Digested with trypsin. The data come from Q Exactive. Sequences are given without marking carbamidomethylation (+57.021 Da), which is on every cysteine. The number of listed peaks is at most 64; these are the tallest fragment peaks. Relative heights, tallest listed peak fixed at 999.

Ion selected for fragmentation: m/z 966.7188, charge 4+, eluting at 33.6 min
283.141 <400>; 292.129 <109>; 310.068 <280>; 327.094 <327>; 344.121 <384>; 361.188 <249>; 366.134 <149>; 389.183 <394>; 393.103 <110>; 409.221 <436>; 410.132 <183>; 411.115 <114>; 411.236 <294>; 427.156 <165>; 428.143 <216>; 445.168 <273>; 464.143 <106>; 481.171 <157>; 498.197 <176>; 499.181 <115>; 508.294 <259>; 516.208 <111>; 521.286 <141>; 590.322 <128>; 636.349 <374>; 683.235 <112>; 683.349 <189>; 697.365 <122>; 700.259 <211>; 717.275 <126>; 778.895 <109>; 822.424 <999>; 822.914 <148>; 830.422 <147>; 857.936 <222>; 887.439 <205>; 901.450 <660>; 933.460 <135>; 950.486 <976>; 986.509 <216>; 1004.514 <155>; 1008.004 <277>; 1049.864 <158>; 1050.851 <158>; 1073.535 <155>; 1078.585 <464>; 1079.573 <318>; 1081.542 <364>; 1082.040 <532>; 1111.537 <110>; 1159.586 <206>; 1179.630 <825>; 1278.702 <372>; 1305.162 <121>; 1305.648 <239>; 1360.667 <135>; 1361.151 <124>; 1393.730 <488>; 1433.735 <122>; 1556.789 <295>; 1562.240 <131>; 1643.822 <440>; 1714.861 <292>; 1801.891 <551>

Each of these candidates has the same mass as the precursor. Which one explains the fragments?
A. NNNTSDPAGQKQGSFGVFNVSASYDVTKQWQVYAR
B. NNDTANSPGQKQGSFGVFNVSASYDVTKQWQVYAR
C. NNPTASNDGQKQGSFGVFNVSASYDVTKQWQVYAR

B: NNDTANSPGQKQGSFGVFNVSASYDVTKQWQVYAR. b and y ions with a match: 23 for A, 27 for B and 22 for C.

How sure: 99%
Fragment annotation: internal-PGQ at 283.141; internal-GSF at 292.129; b3-NH3 at 327.094; b3 at 344.121; internal-VFN at 361.188; y3 at 409.221; internal-PGQK at 411.236; b4-H2O at 427.156; b4-NH3 at 428.143; b4 at 445.168; b5-H2O at 498.197; b5-NH3 at 499.181; y4 at 508.294; b5 at 516.208; y9²⁺ at 590.322; y5 at 636.349; y11²⁺ at 697.365; b7-NH3 at 700.259; b7 at 717.275; y12²⁺ at 778.895; y6 at 822.424; y14²⁺ at 857.936; y15²⁺ at 901.450; y7-NH3 at 933.460; y7 at 950.486; y17²⁺ at 1008.004; y28³⁺ at 1049.864; y8 at 1078.585; y18²⁺ at 1081.542; y18²⁺ iso1 at 1082.040; y20²⁺ at 1159.586; y9 at 1179.630; y10 at 1278.702; y23²⁺ at 1305.162; y24-NH3²⁺ at 1360.667; y11 at 1393.730; y12 at 1556.789; y13 at 1643.822; y14 at 1714.861; y15 at 1801.891